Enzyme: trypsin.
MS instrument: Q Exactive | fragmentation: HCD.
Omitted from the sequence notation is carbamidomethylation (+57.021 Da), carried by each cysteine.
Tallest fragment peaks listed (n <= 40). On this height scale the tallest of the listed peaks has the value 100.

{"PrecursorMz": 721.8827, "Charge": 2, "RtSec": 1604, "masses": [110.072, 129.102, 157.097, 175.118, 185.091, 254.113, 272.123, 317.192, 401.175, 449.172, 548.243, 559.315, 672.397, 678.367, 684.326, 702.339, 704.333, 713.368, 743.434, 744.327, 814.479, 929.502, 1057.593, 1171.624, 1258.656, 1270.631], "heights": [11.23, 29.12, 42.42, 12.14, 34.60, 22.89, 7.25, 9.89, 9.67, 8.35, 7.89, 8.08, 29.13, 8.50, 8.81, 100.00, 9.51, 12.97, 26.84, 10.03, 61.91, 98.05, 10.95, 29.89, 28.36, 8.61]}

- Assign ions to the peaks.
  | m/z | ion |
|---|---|
| 157.097 | a2 |
| 175.118 | y1 |
| 185.091 | b2 |
| 254.113 | b3-H2O |
| 272.123 | b3 |
| 317.192 | y3 |
| 559.315 | y5 |
| 672.397 | y6 |
| 678.367 | y13++ |
| 713.368 | precursor-NH3++ |
| 743.434 | y7 |
| 814.479 | y8 |
| 929.502 | y9 |
| 1057.593 | y10 |
| 1171.624 | y11 |
| 1258.656 | y12 |

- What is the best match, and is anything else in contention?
  SPSNKDAALLEAAR
Confidence in the match: 99%
Could also be: none in contention

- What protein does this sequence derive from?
  Mitochondrial disaggregase (CLPB, Q9H078), residues 130 to 143.

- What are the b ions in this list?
  b2 and b3.

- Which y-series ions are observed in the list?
  y1, y3, y5, y6, y7, y8, y9, y10, y11, y12 and y13.